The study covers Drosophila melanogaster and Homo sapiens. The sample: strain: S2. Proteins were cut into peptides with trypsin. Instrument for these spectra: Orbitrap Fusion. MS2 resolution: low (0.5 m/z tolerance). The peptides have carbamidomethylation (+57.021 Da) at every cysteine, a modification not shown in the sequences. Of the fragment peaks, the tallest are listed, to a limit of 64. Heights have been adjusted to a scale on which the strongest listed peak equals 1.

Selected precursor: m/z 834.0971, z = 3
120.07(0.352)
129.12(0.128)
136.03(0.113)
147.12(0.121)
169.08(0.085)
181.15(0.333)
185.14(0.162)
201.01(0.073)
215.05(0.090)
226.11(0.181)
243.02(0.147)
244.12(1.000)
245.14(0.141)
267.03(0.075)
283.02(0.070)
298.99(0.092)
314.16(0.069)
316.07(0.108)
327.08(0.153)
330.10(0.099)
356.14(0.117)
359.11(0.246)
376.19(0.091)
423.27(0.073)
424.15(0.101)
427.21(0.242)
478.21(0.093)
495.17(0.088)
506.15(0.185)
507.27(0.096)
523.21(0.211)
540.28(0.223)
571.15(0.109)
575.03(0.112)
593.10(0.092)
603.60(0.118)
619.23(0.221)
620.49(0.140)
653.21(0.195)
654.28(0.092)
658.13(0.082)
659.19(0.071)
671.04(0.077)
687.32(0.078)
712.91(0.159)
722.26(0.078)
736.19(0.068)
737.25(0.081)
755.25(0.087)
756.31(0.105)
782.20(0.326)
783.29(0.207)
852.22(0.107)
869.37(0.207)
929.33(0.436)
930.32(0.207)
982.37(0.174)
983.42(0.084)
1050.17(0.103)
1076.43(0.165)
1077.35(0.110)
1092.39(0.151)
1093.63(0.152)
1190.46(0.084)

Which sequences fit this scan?
* LANQLLTDLVDNNFFYLFDPK [confident]

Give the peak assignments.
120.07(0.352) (Imm-F)
129.12(0.128) (unknown)
136.03(0.113) (Imm-Y)
147.12(0.121) (y1)
169.08(0.085) (unknown)
181.15(0.333) (unknown)
185.14(0.162) (b2)
201.01(0.073) (unknown)
215.05(0.090) (unknown)
226.11(0.181) (y2-H2O)
243.02(0.147) (unknown)
244.12(1.000) (y2)
245.14(0.141) (unknown)
267.03(0.075) (unknown)
283.02(0.070) (unknown)
298.99(0.092) (b3)
314.16(0.069) (unknown)
316.07(0.108) (unknown)
327.08(0.153) (unknown)
330.10(0.099) (unknown)
356.14(0.117) (unknown)
359.11(0.246) (y3)
376.19(0.091) (unknown)
423.27(0.073) (unknown)
424.15(0.101) (unknown)
427.21(0.242) (b4)
478.21(0.093) (unknown)
495.17(0.088) (unknown)
506.15(0.185) (y4)
507.27(0.096) (unknown)
523.21(0.211) (b5-NH3)
540.28(0.223) (b5)
571.15(0.109) (unknown)
575.03(0.112) (unknown)
593.10(0.092) (unknown)
603.60(0.118) (unknown)
619.23(0.221) (y5)
620.49(0.140) (unknown)
653.21(0.195) (b6)
654.28(0.092) (b6 iso1)
658.13(0.082) (unknown)
659.19(0.071) (unknown)
671.04(0.077) (unknown)
687.32(0.078) (unknown)
712.91(0.159) (b13^2)
722.26(0.078) (unknown)
736.19(0.068) (b7-H2O)
737.25(0.081) (b7-NH3)
755.25(0.087) (unknown)
756.31(0.105) (unknown)
782.20(0.326) (y6)
783.29(0.207) (y6 iso1)
852.22(0.107) (unknown)
869.37(0.207) (b8)
929.33(0.436) (y7)
930.32(0.207) (y7 iso1)
982.37(0.174) (b9)
983.42(0.084) (b9 iso1)
1050.17(0.103) (unknown)
1076.43(0.165) (y8)
1077.35(0.110) (y8 iso1)
1092.39(0.151) (unknown)
1093.63(0.152) (unknown)
1190.46(0.084) (y9)

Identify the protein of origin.
Pre-mRNA-processing-splicing factor 8 (Prp8, A1Z8U0, Drosophila melanogaster), residues 300 to 320; the same sequence is also encoded elsewhere (other genes: 1).